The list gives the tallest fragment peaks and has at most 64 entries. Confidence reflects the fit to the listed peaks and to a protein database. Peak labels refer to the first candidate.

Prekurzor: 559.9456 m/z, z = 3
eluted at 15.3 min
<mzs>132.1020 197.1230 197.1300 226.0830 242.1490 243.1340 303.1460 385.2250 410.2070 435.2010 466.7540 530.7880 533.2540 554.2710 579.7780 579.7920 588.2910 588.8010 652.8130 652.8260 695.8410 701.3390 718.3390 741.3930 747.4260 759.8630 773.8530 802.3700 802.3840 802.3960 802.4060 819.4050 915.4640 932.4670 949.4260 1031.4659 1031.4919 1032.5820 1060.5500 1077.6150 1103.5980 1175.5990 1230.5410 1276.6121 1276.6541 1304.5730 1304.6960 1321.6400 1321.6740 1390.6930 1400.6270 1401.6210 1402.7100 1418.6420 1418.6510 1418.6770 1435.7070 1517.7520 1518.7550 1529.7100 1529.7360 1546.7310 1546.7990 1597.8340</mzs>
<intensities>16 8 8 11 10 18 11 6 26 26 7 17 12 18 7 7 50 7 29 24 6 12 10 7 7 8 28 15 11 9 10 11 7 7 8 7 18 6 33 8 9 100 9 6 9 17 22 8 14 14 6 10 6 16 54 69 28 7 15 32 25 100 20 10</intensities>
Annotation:
132.1020 → y1
435.2010 → b3
819.4050 → b6
410.2070 → b6^2
932.4670 → b7
466.7540 → b7^2
1060.5500 → b8
530.7880 → b8^2
1175.5990 → b9
588.2910 → b9^2
1304.5730 → b10
652.8130 → b10^2
1418.6770 → b11
1546.7310 → b12
773.8530 → b12^2
242.1490 → y2-H2O
243.1340 → y2-NH3
303.1460 → b2-NH3
802.3840 → b6-NH3
915.4640 → b7-NH3
579.7780 → b9-NH3^2
1400.6270 → b11-H2O
1401.6210 → b11-NH3
701.3390 → b11-NH3^2
1529.7100 → b12-NH3
1276.6121 → a10
554.2710 → precursor-NH3^3
588.8010 → b9^2 M+1
Proposed sequence: YRDIRDIQDENQL
Estimated probability: 99%
Chemical formula: C70H112N22O26; Matched intensity: 60%; Bonds covered: 8 of 12; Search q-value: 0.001; Observed mass: 1676.815 Da; Order taken from the database: Y1-D3, I4-D6

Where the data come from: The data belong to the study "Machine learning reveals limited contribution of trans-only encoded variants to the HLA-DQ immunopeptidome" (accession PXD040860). Taxon: Homo sapiens. Protease digestion: not performed. Measurements were performed with TripleTOF 5600 as the instrument.